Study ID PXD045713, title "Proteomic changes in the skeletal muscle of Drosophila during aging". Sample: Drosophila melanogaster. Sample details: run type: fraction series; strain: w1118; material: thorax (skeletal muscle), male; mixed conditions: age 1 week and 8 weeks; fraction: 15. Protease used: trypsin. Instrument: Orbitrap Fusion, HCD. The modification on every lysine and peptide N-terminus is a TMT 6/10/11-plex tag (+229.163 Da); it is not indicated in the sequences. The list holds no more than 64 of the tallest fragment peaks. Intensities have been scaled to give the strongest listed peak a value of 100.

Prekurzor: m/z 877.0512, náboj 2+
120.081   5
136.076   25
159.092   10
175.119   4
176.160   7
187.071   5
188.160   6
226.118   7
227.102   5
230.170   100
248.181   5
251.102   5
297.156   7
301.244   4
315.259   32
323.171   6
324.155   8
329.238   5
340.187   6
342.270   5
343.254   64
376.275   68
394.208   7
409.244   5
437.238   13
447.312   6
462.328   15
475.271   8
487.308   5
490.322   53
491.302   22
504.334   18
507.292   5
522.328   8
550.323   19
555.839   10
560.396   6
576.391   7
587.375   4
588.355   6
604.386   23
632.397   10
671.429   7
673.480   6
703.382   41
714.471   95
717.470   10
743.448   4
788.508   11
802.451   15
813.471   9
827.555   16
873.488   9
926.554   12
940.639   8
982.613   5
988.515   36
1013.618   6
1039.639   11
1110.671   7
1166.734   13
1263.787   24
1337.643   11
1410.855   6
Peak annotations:
- y1, 376.275
- y2, 504.334
- y4, 714.471
- y5, 827.555
- y6, 940.639
- y8, 1166.734
- y9, 1263.787
- y9++, 632.397
- y10, 1410.855
- b1, 343.254
- b2, 490.322
- b3, 587.375
- b5, 813.471
- b6, 926.554
- b7, 1039.639
- y2-NH3, 487.308
- a1, 315.259
- a2, 462.328
- internal PE, 227.102
- internal PPE, 324.155
- internal PEL, 340.187
- internal PPEL, 437.238
- internal PPELL, 550.323
- imm F, 120.081
- whole tag, 230.170
Potential peptides: {"IFPPELLPIQK": "very likely"}
Calculated mass: 1752.0955 Da | Error: -4.4 ppm | Bond coverage: 8 of 10 | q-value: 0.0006